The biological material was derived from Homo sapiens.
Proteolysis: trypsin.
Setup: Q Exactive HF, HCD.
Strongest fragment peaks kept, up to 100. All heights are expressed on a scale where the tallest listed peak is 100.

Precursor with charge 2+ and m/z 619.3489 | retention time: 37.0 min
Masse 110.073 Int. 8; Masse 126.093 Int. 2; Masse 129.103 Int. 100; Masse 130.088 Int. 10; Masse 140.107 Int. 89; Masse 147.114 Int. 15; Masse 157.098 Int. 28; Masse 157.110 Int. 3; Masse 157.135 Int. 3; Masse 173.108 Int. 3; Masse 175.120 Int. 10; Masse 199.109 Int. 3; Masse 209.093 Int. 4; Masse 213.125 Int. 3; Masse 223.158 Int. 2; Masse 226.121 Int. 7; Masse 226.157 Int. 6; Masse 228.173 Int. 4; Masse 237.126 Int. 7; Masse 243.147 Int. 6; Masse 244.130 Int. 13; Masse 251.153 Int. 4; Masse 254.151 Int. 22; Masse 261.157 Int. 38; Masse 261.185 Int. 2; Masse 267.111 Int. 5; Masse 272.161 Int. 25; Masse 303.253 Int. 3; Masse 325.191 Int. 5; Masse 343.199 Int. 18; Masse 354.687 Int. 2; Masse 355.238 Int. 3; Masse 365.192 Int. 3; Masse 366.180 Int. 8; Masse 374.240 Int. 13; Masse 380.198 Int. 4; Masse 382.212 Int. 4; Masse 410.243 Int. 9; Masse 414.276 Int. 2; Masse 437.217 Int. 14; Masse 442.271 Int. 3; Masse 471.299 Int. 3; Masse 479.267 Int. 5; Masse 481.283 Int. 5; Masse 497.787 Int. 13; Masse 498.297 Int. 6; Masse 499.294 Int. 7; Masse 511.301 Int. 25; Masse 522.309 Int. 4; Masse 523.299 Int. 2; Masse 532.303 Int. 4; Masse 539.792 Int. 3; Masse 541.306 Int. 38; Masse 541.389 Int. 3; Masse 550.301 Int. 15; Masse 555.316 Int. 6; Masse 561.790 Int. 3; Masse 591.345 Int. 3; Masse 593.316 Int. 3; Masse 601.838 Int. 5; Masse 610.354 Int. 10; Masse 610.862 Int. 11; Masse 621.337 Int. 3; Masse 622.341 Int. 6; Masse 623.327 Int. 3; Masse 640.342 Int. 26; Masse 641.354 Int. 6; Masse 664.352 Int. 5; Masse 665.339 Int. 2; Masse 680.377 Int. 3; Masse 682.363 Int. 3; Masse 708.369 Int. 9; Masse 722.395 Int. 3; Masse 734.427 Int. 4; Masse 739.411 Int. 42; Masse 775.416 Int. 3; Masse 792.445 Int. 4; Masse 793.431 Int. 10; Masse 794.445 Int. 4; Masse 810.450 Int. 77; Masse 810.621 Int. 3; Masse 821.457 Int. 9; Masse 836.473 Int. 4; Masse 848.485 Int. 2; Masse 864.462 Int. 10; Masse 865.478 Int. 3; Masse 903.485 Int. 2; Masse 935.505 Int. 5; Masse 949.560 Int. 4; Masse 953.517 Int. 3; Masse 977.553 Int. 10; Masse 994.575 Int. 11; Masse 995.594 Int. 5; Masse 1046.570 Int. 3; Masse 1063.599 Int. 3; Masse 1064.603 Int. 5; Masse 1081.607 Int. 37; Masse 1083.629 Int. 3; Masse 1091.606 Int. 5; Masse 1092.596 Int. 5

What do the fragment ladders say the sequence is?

The precursor, m/z 619.3489 with charge state 2+, has neutral mass 1236.683 Da.

Beginning at water plus a proton (19.018), read the y ions from the C-terminus:
y1 147.114: +128.096 = K
y2 261.157: +114.043 = N
y3 374.240: +113.083 = L/I
y4 511.301: +137.061 = H
y5 640.342: +129.041 = E
y6 739.411: +99.069 = V
y7 810.450: +71.039 = A
y ion 994.575: +184.125 = a gap that fits A + L/I (order open)
y ion 1081.607: +87.032 = S
From: last y ion; to: whole peptide (MH+); difference: 156.08 = a gap that fits R, or G + V (order open)

b ladder, starting at 1.007 for a proton, read from the N-terminus:
b ion 157.098: +156.091 = a gap that fits R, or G + V (order open)
b ion 244.130: +87.032 = S
b ion 499.294: +255.164 = a gap that fits R + V (order open)
b ion 864.462: +365.168 = a gap, left open
b ion 977.553: +113.091 = L/I
From the final b ion to the full peptide (MH+, water subtracted): 242.13 = a gap that fits E + L/I, or K + N (order open)

These steps get as far as {156.091}S{184.125}AVEHLNK, leaving the gaps open. I and L are not distinguished.

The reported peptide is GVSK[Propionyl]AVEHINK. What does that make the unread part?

156.091 = GV (calculated 156.090)
184.125 = K[Propionyl] (calculated 184.121)
Whole peptide: calculated 1236.683 Da, measured 1236.683.

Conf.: probable
Peak labels: imm H 110.07, a2+ 129.10, y1-NH3+ 130.09, y1+ 147.11, b2+ 157.10, int. HI-CO 223.16, b3-H2O+ 226.12, y2-H2O+ 243.15, b3+ 244.13, int. HI 251.15, int. SK[Propionyl]-H2O 254.15, y2+ 261.16, int. EH 267.11, int. SK[Propionyl] 272.16, int. SK[Propionyl]A-H2O 325.19, int. SK[Propionyl]A 343.20, int. K[Propionyl]AV 355.24, int. VEH 366.18, y3+ 374.24, b4-H2O+ 410.24, int. AVEH 437.22, int. VSK[Propionyl]A 442.27, a5+ 471.30, int. VEHI 479.27, b5-H2O+ 481.28, y8++ 497.79, b5+ 499.29, y4+ 511.30, y9-H2O++ 532.30, y9++ 541.31, y5-H2O+ 622.34, y5+ 640.34, y6-NH3+ 722.40, y6+ 739.41, y7-H2O+ 792.45, y7-NH3+ 793.43, y7+ 810.45, b8+ 864.46, b9+ 977.55, y8+ 994.58, y9-H2O+ 1063.60, y9+ 1081.61